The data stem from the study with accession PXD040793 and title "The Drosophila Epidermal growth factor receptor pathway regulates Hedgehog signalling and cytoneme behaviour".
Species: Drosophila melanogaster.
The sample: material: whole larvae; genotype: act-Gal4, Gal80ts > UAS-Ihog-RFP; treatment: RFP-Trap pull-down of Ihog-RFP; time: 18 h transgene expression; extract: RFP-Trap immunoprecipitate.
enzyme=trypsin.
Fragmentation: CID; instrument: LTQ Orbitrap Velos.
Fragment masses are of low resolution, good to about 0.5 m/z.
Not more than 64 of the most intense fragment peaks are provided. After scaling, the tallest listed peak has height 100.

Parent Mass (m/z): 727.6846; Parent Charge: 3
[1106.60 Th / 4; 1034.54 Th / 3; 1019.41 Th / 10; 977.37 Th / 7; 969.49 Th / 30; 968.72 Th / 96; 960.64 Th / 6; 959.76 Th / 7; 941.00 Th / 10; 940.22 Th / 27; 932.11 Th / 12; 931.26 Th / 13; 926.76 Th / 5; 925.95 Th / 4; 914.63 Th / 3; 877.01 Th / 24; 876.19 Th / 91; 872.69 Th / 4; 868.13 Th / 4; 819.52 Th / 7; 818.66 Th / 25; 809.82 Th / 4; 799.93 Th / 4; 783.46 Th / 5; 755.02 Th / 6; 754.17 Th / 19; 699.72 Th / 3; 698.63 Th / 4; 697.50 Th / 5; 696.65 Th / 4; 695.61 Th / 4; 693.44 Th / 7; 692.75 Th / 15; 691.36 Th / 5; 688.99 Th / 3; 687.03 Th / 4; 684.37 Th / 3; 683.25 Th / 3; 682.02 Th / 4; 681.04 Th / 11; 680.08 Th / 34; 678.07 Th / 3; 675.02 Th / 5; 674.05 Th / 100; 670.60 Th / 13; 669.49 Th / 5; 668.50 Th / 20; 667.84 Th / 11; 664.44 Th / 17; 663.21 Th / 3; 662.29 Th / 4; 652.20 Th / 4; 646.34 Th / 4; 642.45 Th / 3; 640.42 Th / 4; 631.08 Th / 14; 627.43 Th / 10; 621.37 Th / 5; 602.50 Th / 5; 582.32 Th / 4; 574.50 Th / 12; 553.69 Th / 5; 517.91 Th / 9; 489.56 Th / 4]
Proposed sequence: SGTGQDEFVIIGH[Carbamidomethyl]NSPFYR
Posterior probability: 0.85
Molecular formula: C97H141N27O31 | Intensity explained: 44% | Bond coverage: 10 of 18 | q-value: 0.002 | Protein: GH20802p (Dmel\CG2233, Q9W3L4) | Protein positions: 327-345 | Neutral mass: 2180.032 Da | Order taken from the database: S1-G2, F8-V9, I10-G12, N14-S15, P16-R19
Peak assignments:
[1106.60 Th / 4 = unknown; 1034.54 Th / 3 = unknown; 1019.41 Th / 10 = y17²⁺; 977.37 Th / 7 = y7; 969.49 Th / 30 = unknown; 968.72 Th / 96 = y16²⁺; 960.64 Th / 6 = unknown; 959.76 Th / 7 = unknown; 941.00 Th / 10 = unknown; 940.22 Th / 27 = y15²⁺; 932.11 Th / 12 = unknown; 931.26 Th / 13 = unknown; 926.76 Th / 5 = unknown; 925.95 Th / 4 = unknown; 914.63 Th / 3 = unknown; 877.01 Th / 24 = unknown; 876.19 Th / 91 = y14²⁺; 872.69 Th / 4 = unknown; 868.13 Th / 4 = unknown; 819.52 Th / 7 = unknown; 818.66 Th / 25 = y13²⁺; 809.82 Th / 4 = unknown; 799.93 Th / 4 = unknown; 783.46 Th / 5 = y6; 755.02 Th / 6 = unknown; 754.17 Th / 19 = y12²⁺; 699.72 Th / 3 = unknown; 698.63 Th / 4 = unknown; 697.50 Th / 5 = unknown; 696.65 Th / 4 = unknown; 695.61 Th / 4 = unknown; 693.44 Th / 7 = unknown; 692.75 Th / 15 = unknown; 691.36 Th / 5 = unknown; 688.99 Th / 3 = unknown; 687.03 Th / 4 = unknown; 684.37 Th / 3 = unknown; 683.25 Th / 3 = unknown; 682.02 Th / 4 = unknown; 681.04 Th / 11 = unknown; 680.08 Th / 34 = y17³⁺ or y11²⁺; 678.07 Th / 3 = unknown; 675.02 Th / 5 = unknown; 674.05 Th / 100 = unknown; 670.60 Th / 13 = unknown; 669.49 Th / 5 = unknown; 668.50 Th / 20 = unknown; 667.84 Th / 11 = unknown; 664.44 Th / 17 = unknown; 663.21 Th / 3 = unknown; 662.29 Th / 4 = unknown; 652.20 Th / 4 = unknown; 646.34 Th / 4 = unknown; 642.45 Th / 3 = unknown; 640.42 Th / 4 = unknown; 631.08 Th / 14 = y10²⁺; 627.43 Th / 10 = unknown; 621.37 Th / 5 = unknown; 602.50 Th / 5 = unknown; 582.32 Th / 4 = y4; 574.50 Th / 12 = y9²⁺ or b11²⁺; 553.69 Th / 5 = unknown; 517.91 Th / 9 = b10²⁺ or y8²⁺; 489.56 Th / 4 = unknown]